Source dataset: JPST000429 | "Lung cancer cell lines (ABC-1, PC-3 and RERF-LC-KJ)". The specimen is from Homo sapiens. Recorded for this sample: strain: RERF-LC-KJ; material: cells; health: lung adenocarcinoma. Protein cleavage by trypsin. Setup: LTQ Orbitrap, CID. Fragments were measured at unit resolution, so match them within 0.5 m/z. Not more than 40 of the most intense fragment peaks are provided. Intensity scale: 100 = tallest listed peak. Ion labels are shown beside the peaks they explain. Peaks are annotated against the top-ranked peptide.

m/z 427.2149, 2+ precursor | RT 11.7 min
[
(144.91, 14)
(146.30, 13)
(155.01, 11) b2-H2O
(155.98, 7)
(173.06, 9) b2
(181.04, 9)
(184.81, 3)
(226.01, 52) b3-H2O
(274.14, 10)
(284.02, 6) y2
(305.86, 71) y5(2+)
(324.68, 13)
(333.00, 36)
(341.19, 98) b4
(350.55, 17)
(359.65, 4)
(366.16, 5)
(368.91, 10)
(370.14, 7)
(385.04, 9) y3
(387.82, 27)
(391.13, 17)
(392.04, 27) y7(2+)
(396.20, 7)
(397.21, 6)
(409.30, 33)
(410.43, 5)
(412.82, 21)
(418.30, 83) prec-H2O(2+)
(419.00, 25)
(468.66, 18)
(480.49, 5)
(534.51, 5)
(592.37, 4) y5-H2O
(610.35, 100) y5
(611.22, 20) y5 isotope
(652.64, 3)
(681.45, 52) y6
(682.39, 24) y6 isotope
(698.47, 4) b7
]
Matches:
  ATAPQTQH (confidence 0.99)
Elemental formula: C35H56N12O13
Monoisotopic mass: 852.4090 Da
Error: +7.3 ppm
Intensity explained: 64%
From protein: Elongation factor 1-delta (EEF1D, P29692)
Position in protein: 124-131
Taxon: Homo sapiens
Precursor neutral mass: 852.415 Da
Residues the ladder does not order: none